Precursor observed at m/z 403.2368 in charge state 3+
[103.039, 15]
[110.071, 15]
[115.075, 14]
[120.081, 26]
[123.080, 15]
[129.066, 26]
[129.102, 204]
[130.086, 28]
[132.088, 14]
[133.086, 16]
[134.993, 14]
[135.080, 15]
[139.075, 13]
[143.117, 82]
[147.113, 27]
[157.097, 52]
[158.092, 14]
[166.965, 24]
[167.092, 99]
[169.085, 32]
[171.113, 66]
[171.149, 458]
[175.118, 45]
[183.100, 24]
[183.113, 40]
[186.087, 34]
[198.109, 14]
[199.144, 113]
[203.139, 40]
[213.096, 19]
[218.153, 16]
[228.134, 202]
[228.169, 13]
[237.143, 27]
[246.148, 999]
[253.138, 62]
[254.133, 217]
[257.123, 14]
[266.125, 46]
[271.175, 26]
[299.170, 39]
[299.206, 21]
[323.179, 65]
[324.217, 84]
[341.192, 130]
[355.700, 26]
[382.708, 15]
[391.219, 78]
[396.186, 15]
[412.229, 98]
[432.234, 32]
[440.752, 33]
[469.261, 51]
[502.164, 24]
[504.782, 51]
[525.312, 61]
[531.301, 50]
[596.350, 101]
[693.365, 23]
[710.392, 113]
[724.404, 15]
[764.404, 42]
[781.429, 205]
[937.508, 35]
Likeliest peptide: LNVVNGGPAIPR via the M+1 peak
ID confidence: 0.50
What each peak is: {"y1-NH3": 158.09, "y1": 175.12, "b2": 228.13, "a3": 299.21, "y8-NH3 2+": 382.71, "y8 2+": 391.22, "y9-NH3 2+": 432.23, "y9 2+": 440.75, "y8-NH3": 764.40, "y8": 781.43}

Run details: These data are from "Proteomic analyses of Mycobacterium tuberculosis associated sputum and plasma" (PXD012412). Organisms in this study: Mycobacterium tuberculosis and Homo sapiens. Conditions of this sample: material: blood plasma; extract: FASP tryptic digest. Enzymatic digestion was performed using trypsin. The measurements used Q Exactive as the mass spectrometer and HCD for fragmentation.